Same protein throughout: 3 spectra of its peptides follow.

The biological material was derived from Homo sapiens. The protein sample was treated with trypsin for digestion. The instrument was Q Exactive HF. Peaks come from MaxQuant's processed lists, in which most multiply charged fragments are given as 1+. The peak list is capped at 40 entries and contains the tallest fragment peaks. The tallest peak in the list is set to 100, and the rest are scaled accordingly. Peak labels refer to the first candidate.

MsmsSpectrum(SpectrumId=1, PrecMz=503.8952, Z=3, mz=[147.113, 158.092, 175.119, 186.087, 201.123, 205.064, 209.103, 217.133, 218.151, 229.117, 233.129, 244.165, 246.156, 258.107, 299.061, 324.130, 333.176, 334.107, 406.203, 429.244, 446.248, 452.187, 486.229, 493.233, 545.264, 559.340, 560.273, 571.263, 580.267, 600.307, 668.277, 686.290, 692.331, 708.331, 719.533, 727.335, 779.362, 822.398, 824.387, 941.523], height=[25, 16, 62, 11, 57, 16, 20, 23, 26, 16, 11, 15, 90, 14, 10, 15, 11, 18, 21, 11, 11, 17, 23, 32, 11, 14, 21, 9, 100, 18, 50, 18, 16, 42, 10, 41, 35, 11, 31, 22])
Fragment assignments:
m/z 158.092: y1-NH3
m/z 175.119: y1
m/z 209.103: b2
m/z 324.130: b3
m/z 406.203: y4
m/z 452.187: b4
m/z 493.233: y5
m/z 580.267: y6
m/z 668.277: b13^2
m/z 686.290: b6
m/z 727.335: y7
m/z 824.387: y8
Match: AHDQFSPFSSSSGR (99%)

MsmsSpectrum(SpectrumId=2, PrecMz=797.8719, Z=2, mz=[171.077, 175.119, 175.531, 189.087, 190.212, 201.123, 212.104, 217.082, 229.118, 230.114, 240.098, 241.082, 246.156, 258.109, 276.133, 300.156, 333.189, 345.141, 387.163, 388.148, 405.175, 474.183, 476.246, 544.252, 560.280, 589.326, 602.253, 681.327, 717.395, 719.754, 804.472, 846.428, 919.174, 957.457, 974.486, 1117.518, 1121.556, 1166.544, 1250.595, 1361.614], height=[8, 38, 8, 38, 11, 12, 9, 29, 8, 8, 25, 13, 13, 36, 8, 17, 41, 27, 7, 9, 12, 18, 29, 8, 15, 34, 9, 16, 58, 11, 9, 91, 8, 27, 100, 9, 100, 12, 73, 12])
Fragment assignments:
m/z 175.119: y1
m/z 189.087: a2
m/z 217.082: b2
m/z 230.114: int EQ-CO
m/z 240.098: int EQ-H2O
m/z 246.156: y2
m/z 258.109: int EQ
m/z 276.133: int FQ
m/z 333.189: y3
m/z 345.141: b3
m/z 387.163: int QEF-H2O
m/z 405.175: int QEF
m/z 474.183: b4
m/z 476.246: y4
m/z 589.326: y5
m/z 717.395: y6
m/z 846.428: y7
m/z 957.457: y8-NH3
m/z 974.486: y8
m/z 1121.556: y9
m/z 1250.595: y10
Match: SEQEFQEQLE[Methyl]SAR (90%)

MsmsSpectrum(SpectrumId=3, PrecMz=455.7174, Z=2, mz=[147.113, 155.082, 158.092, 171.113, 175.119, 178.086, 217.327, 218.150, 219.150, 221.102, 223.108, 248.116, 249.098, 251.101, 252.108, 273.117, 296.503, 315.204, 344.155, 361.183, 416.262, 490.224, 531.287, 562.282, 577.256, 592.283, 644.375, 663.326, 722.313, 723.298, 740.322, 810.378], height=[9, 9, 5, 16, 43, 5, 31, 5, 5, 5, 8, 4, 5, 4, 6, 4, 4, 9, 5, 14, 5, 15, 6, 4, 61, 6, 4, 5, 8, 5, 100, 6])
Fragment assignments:
m/z 158.092: y1-NH3
m/z 171.113: b2
m/z 175.119: y1
m/z 223.108: int YS-CO
m/z 251.101: int YS
m/z 273.117: y2-NH3
m/z 344.155: y3-NH3
m/z 361.183: y3
m/z 490.224: y4
m/z 577.256: y5
m/z 722.313: y6-H2O
m/z 723.298: y6-NH3
m/z 740.322: y6
Match: AVYSEADR (99%)

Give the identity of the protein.
Methylcrotonoyl-CoA carboxylase subunit alpha, mitochondrial (MCCC1, Q96RQ3).

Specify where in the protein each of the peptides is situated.
AVYSEADR (77-84), SEQEFQEQLESAR (220-232), AHDQFSPFSSSSGR (530-543).

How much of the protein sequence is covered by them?
Covered residues: 35/725 (5%).